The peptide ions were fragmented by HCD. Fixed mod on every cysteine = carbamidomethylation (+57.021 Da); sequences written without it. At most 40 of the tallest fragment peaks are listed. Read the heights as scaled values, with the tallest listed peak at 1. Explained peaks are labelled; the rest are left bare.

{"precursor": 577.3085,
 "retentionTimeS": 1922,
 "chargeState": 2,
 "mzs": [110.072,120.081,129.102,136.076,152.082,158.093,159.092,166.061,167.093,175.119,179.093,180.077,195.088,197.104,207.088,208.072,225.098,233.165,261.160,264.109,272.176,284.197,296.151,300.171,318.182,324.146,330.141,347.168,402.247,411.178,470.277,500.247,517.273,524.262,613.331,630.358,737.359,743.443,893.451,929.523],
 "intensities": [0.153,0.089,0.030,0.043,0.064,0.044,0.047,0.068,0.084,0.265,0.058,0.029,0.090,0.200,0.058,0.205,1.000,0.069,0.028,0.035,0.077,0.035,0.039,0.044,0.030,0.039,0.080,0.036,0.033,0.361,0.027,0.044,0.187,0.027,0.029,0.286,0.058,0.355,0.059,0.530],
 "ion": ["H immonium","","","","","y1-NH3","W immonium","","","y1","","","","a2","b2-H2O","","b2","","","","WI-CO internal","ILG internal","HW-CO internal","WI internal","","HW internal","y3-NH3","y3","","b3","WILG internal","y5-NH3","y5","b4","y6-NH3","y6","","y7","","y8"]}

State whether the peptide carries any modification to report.
None.

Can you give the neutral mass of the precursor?
1152.602 Da = 2 × (m/z − 1.00728).

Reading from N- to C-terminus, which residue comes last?
Arginine, symbol R.

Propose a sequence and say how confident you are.
SHWILGIGDR [firm, 99%]

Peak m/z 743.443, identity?
mz=743.443; ion=y7; description=the last 7 residues (ILGIGDR), charge 1+

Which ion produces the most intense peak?
m/z 225.098 corresponds to b2, i.e. the first 2 residues (SH), charge 1+.

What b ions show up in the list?
b2, b3 and b4.